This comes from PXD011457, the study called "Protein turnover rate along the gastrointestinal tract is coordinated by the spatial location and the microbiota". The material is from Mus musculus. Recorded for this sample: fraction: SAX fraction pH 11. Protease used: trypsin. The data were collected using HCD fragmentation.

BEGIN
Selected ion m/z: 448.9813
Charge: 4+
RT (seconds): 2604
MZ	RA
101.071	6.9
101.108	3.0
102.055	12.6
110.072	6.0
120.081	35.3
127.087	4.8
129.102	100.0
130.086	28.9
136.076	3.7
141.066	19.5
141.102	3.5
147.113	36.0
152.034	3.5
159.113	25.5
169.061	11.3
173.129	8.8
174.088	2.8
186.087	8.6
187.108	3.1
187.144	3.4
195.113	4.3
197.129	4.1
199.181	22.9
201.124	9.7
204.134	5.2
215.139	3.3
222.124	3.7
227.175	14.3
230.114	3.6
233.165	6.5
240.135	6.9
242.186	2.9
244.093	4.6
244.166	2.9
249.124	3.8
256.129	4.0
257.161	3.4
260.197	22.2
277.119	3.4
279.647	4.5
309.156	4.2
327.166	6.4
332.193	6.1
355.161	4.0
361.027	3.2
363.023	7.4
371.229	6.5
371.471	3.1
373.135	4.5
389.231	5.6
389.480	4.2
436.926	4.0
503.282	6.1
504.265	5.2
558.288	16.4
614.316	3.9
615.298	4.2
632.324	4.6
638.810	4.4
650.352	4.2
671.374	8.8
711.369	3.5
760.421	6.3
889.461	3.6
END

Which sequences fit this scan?
ANSVKQEFEKQDELK (firm)

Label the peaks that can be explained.
| m/z | ion |
|---|---|
| 147.113 | y1 |
| 260.197 | y2 |
| 504.265 | y4 |
| 632.324 | y5 |
| 760.421 | y6 |
| 889.461 | y7 |
| 711.369 | y11 2+ |
| 186.087 | b2 |
| 129.102 | y1-H2O |
| 130.086 | y1-NH3 |
| 242.186 | y2-H2O |
| 371.229 | y3-H2O |
| 614.316 | y5-H2O |
| 615.298 | y5-NH3 |
| 638.810 | y10-NH3 2+ |
| 169.061 | b2-NH3 |
| 355.161 | b4-NH3 |
| 373.135 | int QDE |
| 101.071 | imm. Q |
| 101.108 | imm. K |
| 102.055 | imm. E |
| 120.081 | imm. F |

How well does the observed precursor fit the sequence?
Taking 448.9823 as the calculated m/z, the error equals -2.3 ppm.